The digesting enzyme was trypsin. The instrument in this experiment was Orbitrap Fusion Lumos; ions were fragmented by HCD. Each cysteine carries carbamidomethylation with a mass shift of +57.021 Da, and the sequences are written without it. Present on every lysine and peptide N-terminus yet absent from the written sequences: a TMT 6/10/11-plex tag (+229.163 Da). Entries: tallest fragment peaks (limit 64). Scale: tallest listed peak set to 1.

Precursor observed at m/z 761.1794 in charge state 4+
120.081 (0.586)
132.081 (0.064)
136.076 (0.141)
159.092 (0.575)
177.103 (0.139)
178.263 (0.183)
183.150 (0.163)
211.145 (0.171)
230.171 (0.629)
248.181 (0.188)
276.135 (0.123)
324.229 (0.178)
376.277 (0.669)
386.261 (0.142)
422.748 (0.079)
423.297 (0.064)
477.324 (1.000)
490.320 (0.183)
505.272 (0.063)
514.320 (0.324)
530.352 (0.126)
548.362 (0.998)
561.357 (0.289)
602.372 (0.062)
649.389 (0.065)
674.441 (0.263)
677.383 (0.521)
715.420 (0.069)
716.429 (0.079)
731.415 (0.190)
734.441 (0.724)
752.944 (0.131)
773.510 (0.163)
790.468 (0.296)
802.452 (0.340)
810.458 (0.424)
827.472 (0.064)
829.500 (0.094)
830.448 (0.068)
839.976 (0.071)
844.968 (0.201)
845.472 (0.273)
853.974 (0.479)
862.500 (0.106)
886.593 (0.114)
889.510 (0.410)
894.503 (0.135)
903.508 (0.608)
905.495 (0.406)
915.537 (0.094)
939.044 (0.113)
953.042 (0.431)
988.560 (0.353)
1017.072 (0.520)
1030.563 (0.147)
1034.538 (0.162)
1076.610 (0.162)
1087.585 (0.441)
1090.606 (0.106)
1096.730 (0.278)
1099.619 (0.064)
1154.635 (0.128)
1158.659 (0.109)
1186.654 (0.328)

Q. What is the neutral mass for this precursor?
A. 3040.688 Da, the result of (m/z minus 1.00728) times 4.

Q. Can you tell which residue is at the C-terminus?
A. Lysine, symbol K.

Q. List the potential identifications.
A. GVQYLN[+0.9840]EIKDSVVAGFQWATK (confidence 0.99)

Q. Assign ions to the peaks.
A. y2+ = 477.324 | y3+ = 548.362 | y4+ = 734.441 | y1+ = 376.277 | tag ion = 230.171 | b12++ = 903.508 | immonium F = 120.081 | immonium W = 159.092 | b4+ = 677.383 | b15++ = 1017.072 | b11++ = 853.974 | b13++ = 953.042 | b10++ = 810.458 | b6+ = 905.495 | b14++ = 988.560 | b3+ = 514.320 | b5+ = 790.468 | y5-NH3+ = 845.472 | b11-H2O++ = 844.968 | b7+ = 1034.538 | b2+ = 386.261 | immonium Y = 136.076 | b12-H2O++ = 894.503 | b9++ = 752.944 | b17++ = 1154.635 | y3-H2O+ = 530.352 | internal FQ = 276.135 | y13-H2O++ = 939.044 | y5+ = 862.500 | b16++ = 1090.606 | y4-H2O+ = 716.429 | y5-H2O++ = 422.748 | internal N[+0.9840]EIK = 715.420 | a4+ = 649.389

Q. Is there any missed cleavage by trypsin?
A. Total missed: 1 (after K9).

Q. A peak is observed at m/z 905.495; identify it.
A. For m/z 905.495, the assignment is b6+: the first 6 residues (GVQYLN), charge 1+.

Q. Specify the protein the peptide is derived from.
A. Elongation factor 2 (EEF2, P09445), residues 668 to 688; it is shared, with other genes numbering 3.

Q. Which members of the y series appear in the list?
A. y1, y2, y3, y4 and y5.